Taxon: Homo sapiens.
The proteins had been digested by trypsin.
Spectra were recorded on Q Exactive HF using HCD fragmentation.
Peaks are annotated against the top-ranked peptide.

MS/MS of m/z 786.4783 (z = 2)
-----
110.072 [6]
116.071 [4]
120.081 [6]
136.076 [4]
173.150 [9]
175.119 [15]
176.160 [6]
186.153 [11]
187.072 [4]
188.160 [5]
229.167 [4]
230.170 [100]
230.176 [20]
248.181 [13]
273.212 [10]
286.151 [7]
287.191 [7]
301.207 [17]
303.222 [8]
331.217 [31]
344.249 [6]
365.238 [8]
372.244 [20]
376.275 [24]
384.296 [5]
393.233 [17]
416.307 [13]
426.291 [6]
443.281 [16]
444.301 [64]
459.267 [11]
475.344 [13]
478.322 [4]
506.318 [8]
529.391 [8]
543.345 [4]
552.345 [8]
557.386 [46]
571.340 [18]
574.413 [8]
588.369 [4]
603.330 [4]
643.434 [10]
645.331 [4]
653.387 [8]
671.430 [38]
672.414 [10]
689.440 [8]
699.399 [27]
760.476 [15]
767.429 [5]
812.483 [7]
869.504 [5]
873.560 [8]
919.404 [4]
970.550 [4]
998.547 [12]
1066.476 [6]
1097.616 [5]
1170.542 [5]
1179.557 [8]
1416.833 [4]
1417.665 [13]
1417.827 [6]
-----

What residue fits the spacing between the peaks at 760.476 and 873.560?
Here the gap is 113.084, a match for leucine or isoleucine (L/I) with its residue mass of 113.084.

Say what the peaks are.
* 376.275 = y1
* 475.344 = y2
* 574.413 = y3
* 760.476 = y5
* 873.560 = y6
* 301.207 = b1
* 372.244 = b2
* 443.281 = b3
* 571.340 = b4
* 699.399 = b5
* 812.483 = b6
* 869.504 = b7
* 998.547 = b8
* 1097.616 = b9
* 557.386 = y3-NH3
* 273.212 = a1
* 344.249 = a2
* 543.345 = a4
* 970.550 = a8
* 230.170 = tag ion

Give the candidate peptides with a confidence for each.
1. [TMT6plex]-AAAQQLGEVVK[TMT6plex] (firm)

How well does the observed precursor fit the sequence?
The expected m/z is 786.4797, making the error -1.8 ppm.

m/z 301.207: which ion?
The ion b1 gives the peak at m/z 301.207; it corresponds to the first residue (A), charge 1+.

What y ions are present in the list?
y1, y2, y3, y5 and y6.